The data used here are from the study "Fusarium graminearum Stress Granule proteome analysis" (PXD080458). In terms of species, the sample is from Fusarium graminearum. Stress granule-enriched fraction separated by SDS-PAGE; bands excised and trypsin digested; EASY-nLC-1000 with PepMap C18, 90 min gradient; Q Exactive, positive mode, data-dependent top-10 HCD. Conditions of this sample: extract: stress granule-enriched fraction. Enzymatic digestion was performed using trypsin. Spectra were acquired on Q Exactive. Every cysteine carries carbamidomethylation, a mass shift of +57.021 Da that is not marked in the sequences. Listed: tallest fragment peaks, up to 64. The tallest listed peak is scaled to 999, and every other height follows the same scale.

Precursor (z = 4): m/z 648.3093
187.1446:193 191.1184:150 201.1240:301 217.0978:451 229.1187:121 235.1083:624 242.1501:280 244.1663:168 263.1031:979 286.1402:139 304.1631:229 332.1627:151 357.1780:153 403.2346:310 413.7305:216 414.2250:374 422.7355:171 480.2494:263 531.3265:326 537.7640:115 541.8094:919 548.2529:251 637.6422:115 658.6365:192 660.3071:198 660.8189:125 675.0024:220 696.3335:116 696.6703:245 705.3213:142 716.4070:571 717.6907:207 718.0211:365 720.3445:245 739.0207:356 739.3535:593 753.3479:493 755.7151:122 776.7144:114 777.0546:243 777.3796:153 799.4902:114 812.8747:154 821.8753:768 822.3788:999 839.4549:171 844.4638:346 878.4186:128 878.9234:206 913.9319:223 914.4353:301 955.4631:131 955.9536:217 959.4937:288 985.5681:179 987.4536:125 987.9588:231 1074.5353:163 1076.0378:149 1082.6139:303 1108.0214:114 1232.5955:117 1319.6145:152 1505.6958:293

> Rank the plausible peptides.
  FDLGALM[+15.9949]ALHGESGTDDQGQKVER: 99%

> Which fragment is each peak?
304.1631 is y2; 403.2346 is y3; 531.3265 is y4; 716.4070 is y6; 844.4638 is y7; 422.7355 is y7++; 959.4937 is y8; 480.2494 is y8++; 537.7640 is y9++; 1232.5955 is y11; 1319.6145 is y12; 660.3071 is y12++; 1505.6958 is y14; 753.3479 is y14++; 821.8753 is y15++; 548.2529 is y15+++; 878.4186 is y16++; 913.9319 is y17++; 987.4536 is y18++; 658.6365 is y18+++; 696.3335 is y19+++; 1108.0214 is y21++; 739.0207 is y21+++; 776.7144 is y22+++; 263.1031 is b2; 413.7305 is y7-H2O++; 414.2250 is y7-NH3++; 812.8747 is y15-H2O++; 235.1083 is a2; 201.1240 is internal DL-CO; 229.1187 is internal DL; 242.1501 is internal LGA; 286.1402 is internal DLG; 332.1627 is internal ALM[+15.9949]; 357.1780 is internal DLGA; 696.6703 is y19+++ isotope; 739.3535 is y21+++ isotope; 777.0546 is y22+++ isotope; 822.3788 is y15++ isotope; 878.9234 is y16++ isotope; 914.4353 is y17++ isotope; 987.9588 is y18++ isotope